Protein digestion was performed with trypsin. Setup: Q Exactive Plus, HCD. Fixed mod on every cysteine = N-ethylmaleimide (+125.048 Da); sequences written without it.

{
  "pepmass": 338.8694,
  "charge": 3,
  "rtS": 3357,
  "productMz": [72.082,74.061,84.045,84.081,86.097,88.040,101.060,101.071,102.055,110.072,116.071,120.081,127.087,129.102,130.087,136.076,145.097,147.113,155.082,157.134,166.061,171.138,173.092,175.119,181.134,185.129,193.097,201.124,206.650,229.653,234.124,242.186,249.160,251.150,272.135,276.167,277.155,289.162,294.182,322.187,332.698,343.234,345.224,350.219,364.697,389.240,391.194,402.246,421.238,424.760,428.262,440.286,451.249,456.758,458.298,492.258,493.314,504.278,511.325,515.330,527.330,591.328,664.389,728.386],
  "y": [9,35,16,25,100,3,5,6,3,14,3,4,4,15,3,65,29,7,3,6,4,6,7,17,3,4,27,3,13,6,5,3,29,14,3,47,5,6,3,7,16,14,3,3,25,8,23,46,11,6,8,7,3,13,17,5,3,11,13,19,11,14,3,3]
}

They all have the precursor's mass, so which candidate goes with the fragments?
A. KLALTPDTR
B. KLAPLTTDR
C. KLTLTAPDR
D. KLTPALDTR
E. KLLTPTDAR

D - KLTPALDTR.

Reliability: confident, 99%
Ion assignments:
imm. L/I	86.097
y2	276.167
imm. T	74.061
imm. K-NH3	84.081
y3	391.194
y1	175.119
b3	343.234
b5	511.325
y4	504.278
b4	440.286
b5-H2O	493.314
imm. D	88.040
b2	242.186
Likely co-fragmented peptide: TALHVM(+15.99)VAR [z=3] - b2 173.092, y3 345.224, y4 492.258, y5 591.328, y6 728.386